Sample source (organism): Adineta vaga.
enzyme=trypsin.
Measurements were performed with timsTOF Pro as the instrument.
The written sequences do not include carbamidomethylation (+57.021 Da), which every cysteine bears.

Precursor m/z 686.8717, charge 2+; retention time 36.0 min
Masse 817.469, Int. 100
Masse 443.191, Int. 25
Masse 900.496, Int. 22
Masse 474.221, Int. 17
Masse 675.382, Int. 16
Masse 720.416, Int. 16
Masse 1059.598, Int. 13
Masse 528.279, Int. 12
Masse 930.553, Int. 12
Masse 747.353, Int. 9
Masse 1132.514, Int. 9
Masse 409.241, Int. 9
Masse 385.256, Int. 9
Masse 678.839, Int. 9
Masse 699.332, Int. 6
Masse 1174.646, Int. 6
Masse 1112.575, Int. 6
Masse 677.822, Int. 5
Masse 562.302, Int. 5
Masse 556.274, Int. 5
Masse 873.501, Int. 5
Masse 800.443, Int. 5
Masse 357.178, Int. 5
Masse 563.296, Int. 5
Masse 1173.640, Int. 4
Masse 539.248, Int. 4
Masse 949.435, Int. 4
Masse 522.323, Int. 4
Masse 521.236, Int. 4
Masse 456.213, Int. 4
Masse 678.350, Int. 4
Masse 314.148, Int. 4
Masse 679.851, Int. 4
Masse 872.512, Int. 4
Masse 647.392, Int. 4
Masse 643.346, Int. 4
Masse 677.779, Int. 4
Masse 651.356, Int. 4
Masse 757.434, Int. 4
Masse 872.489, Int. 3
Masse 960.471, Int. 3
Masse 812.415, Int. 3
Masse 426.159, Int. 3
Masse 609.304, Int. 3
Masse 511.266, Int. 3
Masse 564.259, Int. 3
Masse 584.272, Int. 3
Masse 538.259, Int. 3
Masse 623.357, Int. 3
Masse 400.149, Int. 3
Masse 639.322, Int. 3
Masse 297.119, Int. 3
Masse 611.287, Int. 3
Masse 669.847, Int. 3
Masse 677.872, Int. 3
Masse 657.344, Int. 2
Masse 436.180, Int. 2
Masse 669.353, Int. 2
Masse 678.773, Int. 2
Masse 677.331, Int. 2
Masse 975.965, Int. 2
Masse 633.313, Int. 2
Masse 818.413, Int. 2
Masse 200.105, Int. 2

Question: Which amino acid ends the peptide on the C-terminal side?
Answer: R, arginine.

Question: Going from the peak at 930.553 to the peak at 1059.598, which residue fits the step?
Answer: Gap of 129.045 observed, consistent with residue mass 129.043 for glutamate (E).

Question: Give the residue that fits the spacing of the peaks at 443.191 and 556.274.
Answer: Gap 113.083: leucine or isoleucine (L/I), residue mass 113.084.

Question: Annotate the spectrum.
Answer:
385.256,y3 +PIR
522.323,y4 +H
623.357,y5 +T
720.416,y6 +P
817.469,y7 +P
409.241,y7^2
930.553,y8 +L
1059.598,y9 +E
1173.640,y10 +N
651.356,y11^2 +Q
200.105,b2 +AQ
314.148,b3 +N
443.191,b4 +E
556.274,b5 +L
800.443,y7-17
297.119,b3-17
426.159,b4-17
538.259,b5-18
539.248,b5-17
528.279,a5
677.872,prec-18^2
678.350,prec-17^2
357.178,internal NEL
1174.646,y10 M+1

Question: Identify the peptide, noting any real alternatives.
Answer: AQNELPPTHPIR, near certain, 99%

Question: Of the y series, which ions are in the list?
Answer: y3, y4, y5, y6, y7, y8, y9, y10 and y11.

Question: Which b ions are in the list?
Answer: b2, b3, b4 and b5.

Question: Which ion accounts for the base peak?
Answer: The peak at m/z 817.469 comes from y7, that is, the last 7 residues (PPTHPIR), charge 1+.